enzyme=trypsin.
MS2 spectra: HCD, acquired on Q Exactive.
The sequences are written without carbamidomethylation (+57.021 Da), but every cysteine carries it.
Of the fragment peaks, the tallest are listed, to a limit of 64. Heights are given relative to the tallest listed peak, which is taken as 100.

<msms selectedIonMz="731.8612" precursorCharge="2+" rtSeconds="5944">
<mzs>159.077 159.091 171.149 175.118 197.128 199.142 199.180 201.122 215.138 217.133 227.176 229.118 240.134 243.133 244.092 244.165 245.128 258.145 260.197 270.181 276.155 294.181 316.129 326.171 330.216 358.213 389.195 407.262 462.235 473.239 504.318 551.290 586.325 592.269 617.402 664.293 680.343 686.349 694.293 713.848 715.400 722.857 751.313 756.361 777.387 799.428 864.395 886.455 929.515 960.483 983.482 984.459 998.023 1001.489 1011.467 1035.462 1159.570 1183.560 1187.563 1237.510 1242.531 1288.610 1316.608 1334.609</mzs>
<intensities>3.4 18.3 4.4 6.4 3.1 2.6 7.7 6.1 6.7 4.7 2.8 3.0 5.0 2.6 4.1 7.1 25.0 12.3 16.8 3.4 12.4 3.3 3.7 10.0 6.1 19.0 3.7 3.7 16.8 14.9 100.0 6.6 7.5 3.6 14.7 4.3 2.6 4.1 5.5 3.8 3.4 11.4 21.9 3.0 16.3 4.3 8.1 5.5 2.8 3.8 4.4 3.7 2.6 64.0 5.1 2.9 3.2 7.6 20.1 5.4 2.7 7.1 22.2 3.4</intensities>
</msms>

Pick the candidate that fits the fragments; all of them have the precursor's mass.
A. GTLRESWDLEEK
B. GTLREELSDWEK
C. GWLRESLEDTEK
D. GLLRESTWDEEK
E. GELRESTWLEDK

B fits best.

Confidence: firm
Ions assigned: 159.077 = b2, 159.091 = Imm-W, 244.165 = a3, 258.145 = y2-H2O, 276.155 = y2, 389.195 = y6 2+, 462.235 = y3, 664.293 = y5, 686.349 = b6, 722.857 = precursor-H2O 2+, 777.387 = y6, 799.428 = b7, 886.455 = b8, 983.482 = b9-H2O, 984.459 = b9-NH3, 1001.489 = b9, 1035.462 = y8, 1159.570 = a10, 1187.563 = b10, 1288.610 = a11, 1316.608 = b11